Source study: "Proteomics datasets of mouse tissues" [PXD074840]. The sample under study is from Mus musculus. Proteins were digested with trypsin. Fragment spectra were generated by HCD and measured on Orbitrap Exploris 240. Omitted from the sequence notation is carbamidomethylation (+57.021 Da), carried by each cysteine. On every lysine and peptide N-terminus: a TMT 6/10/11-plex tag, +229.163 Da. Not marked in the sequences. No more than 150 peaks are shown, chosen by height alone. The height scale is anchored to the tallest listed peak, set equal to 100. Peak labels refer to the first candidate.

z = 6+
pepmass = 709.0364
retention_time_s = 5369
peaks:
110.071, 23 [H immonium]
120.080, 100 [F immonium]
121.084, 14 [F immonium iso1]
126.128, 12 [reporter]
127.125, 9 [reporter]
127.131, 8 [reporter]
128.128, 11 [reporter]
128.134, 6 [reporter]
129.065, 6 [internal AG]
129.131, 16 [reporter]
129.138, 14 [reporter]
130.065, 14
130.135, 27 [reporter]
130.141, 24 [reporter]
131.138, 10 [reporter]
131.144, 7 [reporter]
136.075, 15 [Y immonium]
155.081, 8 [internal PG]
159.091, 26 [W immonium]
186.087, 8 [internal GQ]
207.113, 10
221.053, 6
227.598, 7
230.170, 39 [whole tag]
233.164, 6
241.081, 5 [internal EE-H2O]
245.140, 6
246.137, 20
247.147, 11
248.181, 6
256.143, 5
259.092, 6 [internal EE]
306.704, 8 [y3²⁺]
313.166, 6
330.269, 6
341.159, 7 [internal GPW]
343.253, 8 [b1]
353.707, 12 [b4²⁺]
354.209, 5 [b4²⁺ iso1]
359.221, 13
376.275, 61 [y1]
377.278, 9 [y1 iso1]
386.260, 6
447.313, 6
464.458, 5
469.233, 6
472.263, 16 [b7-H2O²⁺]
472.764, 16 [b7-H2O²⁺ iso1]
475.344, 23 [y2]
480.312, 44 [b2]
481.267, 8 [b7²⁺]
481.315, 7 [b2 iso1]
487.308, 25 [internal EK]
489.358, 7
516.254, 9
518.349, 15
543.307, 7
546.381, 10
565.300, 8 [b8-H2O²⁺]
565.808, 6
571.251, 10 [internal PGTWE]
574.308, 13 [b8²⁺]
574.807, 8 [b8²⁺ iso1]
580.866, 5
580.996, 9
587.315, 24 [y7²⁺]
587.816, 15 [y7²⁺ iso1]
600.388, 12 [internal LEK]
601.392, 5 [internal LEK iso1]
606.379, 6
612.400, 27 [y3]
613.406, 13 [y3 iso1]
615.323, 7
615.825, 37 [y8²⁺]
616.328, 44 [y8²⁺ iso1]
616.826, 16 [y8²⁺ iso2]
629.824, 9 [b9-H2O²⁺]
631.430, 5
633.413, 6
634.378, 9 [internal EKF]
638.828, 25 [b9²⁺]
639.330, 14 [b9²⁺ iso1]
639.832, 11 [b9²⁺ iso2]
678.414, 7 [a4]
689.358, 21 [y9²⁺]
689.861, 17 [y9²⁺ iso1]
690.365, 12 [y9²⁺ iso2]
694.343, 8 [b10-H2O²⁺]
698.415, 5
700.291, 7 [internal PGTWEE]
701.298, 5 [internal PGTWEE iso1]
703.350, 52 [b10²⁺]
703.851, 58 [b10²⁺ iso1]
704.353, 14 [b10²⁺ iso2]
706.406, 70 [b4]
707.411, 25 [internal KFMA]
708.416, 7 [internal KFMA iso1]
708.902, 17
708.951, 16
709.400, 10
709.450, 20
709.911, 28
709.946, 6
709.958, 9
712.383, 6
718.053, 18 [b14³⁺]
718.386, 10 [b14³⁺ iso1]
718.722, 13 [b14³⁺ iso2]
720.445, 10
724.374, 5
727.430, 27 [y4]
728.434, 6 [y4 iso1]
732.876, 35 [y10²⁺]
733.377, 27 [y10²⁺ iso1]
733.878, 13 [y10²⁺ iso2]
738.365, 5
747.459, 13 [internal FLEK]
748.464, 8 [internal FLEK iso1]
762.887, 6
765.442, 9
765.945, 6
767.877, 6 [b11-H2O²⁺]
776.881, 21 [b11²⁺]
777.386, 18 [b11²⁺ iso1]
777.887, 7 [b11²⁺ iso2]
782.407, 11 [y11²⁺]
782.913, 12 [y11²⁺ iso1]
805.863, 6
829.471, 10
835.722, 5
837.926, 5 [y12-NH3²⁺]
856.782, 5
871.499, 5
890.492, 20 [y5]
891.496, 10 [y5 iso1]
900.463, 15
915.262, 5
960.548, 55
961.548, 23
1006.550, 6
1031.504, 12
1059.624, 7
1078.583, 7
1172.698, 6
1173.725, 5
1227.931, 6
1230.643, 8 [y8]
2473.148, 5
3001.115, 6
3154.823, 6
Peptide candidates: {"IHPEPGTWEEFLEKFMAGQVSFGPWYDHVK": "secure"}
Modifications: only the fixed ones
Error: -0.1 ppm
Share of listed intensity explained: 72%
Cleavages seen: 19 of 29
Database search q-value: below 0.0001
Species: Mus musculus
Neutral mass: 4248.175 Da
Order taken from the database: P3-E4, P5-T7, L12-K14, F15-Q19, P24-W25